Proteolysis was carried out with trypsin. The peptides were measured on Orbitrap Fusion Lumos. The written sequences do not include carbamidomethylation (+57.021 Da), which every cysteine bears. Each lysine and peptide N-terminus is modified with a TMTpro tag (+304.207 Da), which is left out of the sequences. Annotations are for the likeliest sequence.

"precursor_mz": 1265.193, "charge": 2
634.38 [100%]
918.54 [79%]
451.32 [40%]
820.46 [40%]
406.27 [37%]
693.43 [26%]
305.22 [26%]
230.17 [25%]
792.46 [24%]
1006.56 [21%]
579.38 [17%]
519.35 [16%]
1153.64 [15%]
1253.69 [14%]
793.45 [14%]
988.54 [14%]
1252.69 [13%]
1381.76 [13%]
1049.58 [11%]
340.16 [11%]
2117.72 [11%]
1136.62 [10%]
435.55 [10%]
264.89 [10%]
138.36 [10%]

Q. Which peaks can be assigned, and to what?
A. 305.22 cleaved tag, 340.16 int. PQN, 406.27 b1, 451.32 y1, 519.35 b2, 579.38 y2, 634.38 b3, 693.43 y3, 792.46 a4, 820.46 b4, 918.54 y5, 988.54 b6-H2O, 1006.56 b6, 1049.58 y6, 1153.64 b7, 1252.69 b8, 1253.69 b8 13C

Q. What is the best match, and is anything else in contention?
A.
1. TIDWVSFVEVMPQNQK (0.99)